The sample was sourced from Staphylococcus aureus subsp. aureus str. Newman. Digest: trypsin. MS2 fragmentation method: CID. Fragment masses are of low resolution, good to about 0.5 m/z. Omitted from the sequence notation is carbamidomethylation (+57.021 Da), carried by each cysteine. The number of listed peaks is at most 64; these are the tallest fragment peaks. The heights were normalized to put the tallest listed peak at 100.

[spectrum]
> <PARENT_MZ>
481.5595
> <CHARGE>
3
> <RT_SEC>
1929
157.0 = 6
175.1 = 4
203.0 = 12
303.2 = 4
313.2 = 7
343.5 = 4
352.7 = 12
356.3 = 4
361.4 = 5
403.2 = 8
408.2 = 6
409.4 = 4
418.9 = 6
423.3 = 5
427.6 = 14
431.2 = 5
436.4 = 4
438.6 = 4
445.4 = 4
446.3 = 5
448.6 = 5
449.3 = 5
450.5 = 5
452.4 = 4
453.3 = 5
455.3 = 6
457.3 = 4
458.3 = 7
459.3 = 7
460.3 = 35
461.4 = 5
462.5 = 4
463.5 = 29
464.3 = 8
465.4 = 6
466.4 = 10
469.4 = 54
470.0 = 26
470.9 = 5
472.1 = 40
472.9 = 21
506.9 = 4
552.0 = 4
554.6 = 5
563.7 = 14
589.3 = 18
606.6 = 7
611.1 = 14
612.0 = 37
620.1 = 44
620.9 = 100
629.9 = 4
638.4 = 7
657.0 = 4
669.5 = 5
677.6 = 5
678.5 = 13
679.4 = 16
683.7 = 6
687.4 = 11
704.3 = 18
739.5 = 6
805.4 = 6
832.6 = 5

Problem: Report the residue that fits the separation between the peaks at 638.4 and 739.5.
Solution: gap=101.1; residue=threonine (T); residue mass=101.0

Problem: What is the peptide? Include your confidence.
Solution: SDNNK(+8.01)ATDEFQR(+10.01) (high)

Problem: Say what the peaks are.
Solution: {"a2+": 175.1, "b2+": 203.0, "y2+": 313.2, "y5++": 352.7, "b8++": 427.6, "b4+": 431.2, "y3+": 460.3, "y3+ iso1": 461.4, "y8++": 506.9, "y9++": 563.7, "y4+": 589.3, "y10-H2O++": 612.0, "y10++": 620.9, "b11++": 629.9, "b6+": 638.4, "y11++": 678.5, "y5-NH3+": 687.4, "y5+": 704.3, "b7+": 739.5, "y6+": 805.4}